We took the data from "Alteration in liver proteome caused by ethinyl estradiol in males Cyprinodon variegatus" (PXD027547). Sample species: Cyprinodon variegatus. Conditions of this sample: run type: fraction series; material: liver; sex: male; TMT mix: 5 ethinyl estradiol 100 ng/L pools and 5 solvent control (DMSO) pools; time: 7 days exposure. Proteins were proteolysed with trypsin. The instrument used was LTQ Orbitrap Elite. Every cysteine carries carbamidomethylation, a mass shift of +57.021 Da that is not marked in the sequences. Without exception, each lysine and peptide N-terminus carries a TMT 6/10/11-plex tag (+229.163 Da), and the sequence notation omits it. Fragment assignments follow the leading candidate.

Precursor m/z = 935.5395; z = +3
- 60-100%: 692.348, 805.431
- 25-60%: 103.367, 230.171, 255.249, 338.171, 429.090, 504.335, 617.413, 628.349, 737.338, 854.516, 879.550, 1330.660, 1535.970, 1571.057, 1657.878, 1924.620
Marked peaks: 504.335 y2 | 617.413 y3 | 879.550 y5 | 692.348 b4 | 805.431 b5 | 628.349 b4-CH4SO | 854.516 b6-CH4SO | 230.171 intact tag
Best match: M(+15.99)ISDLIASGIQPVQNLYVLQK
Chance of being right: 0.90
Alternative assignments: none in contention
Chemical formula: C121[13C]8H216N28[15N]2O36S
Calculated monoisotopic mass: 2803.5923 Da
Error: +1.5 ppm
Matched intensity: 48%
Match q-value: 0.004
Organism: Cyprinodon variegatus
Measured neutral mass: 2803.597 Da